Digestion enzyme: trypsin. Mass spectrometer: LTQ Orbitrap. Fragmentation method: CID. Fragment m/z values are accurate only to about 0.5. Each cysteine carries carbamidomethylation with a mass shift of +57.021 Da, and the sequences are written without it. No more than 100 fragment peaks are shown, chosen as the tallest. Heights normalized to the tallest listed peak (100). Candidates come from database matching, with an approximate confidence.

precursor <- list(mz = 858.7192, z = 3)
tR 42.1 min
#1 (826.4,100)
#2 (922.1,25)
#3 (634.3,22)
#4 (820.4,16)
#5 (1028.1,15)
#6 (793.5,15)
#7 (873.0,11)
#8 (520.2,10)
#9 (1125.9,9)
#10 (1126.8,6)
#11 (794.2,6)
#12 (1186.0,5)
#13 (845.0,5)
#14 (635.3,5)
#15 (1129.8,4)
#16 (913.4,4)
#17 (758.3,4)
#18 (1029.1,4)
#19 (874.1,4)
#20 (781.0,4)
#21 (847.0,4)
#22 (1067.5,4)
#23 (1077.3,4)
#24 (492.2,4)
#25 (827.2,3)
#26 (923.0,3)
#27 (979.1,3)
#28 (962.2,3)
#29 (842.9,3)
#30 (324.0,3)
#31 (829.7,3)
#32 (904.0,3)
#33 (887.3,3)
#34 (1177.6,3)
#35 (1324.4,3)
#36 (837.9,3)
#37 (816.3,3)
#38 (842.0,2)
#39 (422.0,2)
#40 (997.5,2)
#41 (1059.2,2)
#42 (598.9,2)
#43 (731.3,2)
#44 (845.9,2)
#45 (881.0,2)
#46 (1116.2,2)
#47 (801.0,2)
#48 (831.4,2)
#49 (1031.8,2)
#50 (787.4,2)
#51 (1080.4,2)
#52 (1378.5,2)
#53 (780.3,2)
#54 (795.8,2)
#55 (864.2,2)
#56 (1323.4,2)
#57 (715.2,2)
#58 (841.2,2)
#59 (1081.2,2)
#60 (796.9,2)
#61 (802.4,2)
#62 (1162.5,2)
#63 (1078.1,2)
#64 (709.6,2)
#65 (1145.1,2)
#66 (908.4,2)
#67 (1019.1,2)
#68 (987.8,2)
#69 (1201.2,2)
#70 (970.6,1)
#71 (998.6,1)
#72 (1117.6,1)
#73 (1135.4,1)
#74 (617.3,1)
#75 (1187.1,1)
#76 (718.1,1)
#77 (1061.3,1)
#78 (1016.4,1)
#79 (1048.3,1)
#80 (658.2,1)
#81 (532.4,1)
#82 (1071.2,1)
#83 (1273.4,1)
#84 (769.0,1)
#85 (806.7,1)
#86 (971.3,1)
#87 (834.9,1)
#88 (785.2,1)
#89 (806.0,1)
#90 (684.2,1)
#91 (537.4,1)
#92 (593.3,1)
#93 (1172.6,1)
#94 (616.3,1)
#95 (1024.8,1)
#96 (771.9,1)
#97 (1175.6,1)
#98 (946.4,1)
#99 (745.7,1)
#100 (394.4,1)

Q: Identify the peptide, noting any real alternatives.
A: RS(+79.97)PVPGQSGLHSEFEAT(+79.97)PGYIGK [99%]

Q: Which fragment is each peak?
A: y6 at 634.3, y19^2 at 1028.1, y21^2 at 1125.9, b2 at 324.0, b4 at 520.2, b11^2 at 598.9, b15^2 at 845.0, b20^2 at 1129.8, b21^2 at 1186.0, y9-H2O at 997.5, y16-H3PO4^2 at 837.9, y19-H3PO4^2 at 979.1, b14-H3PO4^2 at 731.3, b16-H3PO4^2 at 831.4, b17-H3PO4^2 at 922.1, parent-H3PO4^3 at 826.4, y6 13C at 635.3, y9-H2O 13C at 998.6